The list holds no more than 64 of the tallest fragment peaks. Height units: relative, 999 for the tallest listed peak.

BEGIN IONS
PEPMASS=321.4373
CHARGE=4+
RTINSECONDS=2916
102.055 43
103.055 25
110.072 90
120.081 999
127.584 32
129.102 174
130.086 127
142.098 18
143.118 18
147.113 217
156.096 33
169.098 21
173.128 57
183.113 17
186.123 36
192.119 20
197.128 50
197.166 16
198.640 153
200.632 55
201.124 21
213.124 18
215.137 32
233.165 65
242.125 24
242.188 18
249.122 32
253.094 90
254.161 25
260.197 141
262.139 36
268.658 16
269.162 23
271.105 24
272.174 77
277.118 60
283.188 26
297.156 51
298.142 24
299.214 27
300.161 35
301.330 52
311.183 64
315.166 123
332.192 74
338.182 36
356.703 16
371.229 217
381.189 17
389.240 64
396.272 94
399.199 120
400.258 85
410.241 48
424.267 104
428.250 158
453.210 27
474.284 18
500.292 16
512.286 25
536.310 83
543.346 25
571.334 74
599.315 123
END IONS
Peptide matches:
#1 PRGLFISIHDK, probability 99%
Modifications: none
Calculated mass: 1281.7194 Da
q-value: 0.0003
Assigned peaks:
  110.072 imm(H)
  120.081 imm(F)
  127.584 b2++
  129.102 y1-H2O
  130.086 y1-NH3
  147.113 y1
  156.096 b3++
  173.128 internal-IS-CO
  183.113 internal-IS-H2O
  201.124 internal-IS
  253.094 internal-HD
  254.161 b2
  262.139 y2
  283.188 a3
  300.161 y5++
  311.183 b3
  338.182 internal-SIH
  356.703 y6++
  381.189 y3-H2O
  396.272 a4
  399.199 y3
  424.267 b4
  428.250 precursor+++
  453.210 internal-SIHD
  474.284 internal-RGLF
  512.286 y4
  571.334 b5
  599.315 y5

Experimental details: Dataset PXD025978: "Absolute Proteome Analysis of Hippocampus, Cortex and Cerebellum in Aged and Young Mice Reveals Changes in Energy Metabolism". Sample source (organism): Mus musculus. Proteins were subjected to digestion with trypsin. Spectra were acquired by HCD fragmentation; the instrument was Q Exactive HF.